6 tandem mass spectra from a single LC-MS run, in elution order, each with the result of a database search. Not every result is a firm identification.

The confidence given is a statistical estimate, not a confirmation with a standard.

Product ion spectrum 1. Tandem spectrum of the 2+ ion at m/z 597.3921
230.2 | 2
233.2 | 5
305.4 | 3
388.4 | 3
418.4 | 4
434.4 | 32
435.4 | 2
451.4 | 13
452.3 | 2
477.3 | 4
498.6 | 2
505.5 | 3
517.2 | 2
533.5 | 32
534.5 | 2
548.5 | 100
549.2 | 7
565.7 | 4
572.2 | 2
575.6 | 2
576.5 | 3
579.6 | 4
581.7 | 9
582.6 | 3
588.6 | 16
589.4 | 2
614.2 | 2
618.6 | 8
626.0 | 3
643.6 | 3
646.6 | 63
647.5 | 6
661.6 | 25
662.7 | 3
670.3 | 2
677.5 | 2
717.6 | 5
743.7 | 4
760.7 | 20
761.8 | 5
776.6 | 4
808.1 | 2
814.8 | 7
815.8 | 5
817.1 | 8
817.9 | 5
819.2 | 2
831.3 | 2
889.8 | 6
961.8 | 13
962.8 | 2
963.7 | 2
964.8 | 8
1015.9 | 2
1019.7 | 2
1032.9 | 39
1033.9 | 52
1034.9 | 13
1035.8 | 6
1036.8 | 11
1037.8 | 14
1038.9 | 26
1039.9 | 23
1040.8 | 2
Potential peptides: not identified

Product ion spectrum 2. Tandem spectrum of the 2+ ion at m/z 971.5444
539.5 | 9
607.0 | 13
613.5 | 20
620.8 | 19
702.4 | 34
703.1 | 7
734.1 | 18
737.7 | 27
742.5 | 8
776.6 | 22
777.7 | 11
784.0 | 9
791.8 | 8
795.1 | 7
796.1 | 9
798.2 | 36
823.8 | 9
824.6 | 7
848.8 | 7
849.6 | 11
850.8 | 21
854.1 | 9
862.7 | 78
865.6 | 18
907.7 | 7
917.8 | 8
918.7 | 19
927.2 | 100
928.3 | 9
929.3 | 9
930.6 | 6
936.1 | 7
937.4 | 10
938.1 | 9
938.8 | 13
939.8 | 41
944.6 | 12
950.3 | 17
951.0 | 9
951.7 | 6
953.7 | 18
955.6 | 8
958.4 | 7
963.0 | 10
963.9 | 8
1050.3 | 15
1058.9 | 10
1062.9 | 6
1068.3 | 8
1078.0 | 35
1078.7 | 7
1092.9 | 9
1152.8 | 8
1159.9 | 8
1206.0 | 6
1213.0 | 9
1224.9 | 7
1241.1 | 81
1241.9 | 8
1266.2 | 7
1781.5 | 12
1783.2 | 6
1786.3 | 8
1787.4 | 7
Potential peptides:
1. (+304.21)-K(+304.21)ILNYPEQEEA	95%
Protein match: E3 ubiquitin-protein ligase MARCHF5 (MARCHF5, Q9NX47); Order not shown by the fragments: L3-N4, P6-E7
Annotation: {"702.4": "y6", "865.6": "y7", "1092.9": "y9", "1206.0": "y10", "737.7": "b1", "850.8": "b2", "1078.0": "b4", "1241.1": "b5", "734.1": "b7²⁺", "798.2": "b8²⁺", "862.7": "b9²⁺", "927.2": "b10²⁺", "936.1": "a3", "1213.0": "a5", "963.0": "precursor-H2O²⁺", "1241.9": "b5+i"}

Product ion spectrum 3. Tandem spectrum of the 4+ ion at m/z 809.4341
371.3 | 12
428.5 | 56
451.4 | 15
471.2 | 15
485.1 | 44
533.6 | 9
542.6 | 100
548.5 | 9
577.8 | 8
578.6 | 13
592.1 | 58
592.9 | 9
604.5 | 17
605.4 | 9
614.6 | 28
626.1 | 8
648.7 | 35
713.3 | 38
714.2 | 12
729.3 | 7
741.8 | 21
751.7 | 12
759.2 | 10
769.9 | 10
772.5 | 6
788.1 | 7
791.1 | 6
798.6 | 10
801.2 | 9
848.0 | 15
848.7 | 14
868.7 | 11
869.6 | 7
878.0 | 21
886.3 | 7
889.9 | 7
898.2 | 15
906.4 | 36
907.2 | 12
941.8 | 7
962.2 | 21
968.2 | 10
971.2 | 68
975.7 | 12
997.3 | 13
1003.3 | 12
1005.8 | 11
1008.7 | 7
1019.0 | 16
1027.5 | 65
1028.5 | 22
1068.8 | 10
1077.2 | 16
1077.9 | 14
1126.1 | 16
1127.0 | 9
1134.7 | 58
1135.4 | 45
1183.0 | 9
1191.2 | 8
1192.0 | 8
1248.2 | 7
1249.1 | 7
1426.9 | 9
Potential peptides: not identified

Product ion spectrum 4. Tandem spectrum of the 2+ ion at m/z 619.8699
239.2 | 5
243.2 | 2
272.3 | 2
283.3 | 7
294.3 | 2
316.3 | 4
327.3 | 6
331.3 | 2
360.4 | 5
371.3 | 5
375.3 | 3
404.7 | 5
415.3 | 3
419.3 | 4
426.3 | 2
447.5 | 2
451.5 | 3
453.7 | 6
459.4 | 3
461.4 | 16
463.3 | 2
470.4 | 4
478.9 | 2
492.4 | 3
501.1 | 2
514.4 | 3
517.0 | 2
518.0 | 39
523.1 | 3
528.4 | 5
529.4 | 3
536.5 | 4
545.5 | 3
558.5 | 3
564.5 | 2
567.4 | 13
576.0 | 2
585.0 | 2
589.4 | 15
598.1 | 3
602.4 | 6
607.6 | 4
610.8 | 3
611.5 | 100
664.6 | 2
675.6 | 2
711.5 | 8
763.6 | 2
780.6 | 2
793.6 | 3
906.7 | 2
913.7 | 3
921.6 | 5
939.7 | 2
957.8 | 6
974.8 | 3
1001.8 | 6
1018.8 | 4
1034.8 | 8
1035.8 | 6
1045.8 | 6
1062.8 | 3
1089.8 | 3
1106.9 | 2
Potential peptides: no reliable match

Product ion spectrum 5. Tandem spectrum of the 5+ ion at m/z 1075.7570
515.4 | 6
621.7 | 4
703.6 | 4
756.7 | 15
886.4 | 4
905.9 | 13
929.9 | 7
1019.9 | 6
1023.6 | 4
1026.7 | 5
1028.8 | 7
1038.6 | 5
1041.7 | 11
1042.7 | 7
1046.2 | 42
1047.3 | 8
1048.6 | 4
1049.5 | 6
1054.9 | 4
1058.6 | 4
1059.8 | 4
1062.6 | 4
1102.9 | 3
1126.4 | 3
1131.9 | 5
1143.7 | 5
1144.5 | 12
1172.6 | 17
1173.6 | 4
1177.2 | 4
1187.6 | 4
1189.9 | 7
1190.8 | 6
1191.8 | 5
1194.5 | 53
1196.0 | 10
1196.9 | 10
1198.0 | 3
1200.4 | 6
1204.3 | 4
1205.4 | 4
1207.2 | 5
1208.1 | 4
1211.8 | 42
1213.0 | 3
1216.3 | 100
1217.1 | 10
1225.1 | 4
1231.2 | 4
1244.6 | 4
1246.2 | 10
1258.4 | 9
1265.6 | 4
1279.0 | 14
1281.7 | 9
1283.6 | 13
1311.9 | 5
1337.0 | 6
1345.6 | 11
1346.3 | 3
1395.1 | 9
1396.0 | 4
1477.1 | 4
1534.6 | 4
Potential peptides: no confident match

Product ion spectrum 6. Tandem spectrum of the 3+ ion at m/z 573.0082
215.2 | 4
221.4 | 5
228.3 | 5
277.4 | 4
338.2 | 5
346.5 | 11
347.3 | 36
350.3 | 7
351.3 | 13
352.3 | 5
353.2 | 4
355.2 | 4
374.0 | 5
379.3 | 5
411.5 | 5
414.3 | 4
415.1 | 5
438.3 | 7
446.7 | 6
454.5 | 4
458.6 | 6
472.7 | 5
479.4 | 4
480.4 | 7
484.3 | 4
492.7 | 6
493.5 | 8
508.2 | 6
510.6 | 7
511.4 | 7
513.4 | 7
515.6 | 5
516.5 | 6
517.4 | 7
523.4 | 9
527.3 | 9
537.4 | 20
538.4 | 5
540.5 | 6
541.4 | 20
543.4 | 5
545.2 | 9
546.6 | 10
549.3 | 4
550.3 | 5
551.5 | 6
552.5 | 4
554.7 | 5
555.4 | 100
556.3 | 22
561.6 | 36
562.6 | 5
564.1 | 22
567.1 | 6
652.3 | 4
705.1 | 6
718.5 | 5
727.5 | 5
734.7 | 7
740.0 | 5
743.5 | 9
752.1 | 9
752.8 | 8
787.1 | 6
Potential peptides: unassigned

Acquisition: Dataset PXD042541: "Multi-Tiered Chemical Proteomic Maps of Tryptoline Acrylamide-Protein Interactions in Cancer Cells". The biological material was derived from Homo sapiens. The study maps protein targets of stereochemically defined, alkyne-tagged tryptoline acrylamide electrophiles (stereoprobes) in human cancer cells. It combines protein-directed and cysteine-directed activity-based protein profiling of compound-treated cells. Each run appears to combine several compound treatments in one multiplexed sample. Experimental condition: strain: Ramos; material: cells. The peptides result from digestion with trypsin. MS2 fragmentation method: CID. Fragment masses are of low resolution, good to about 0.5 m/z.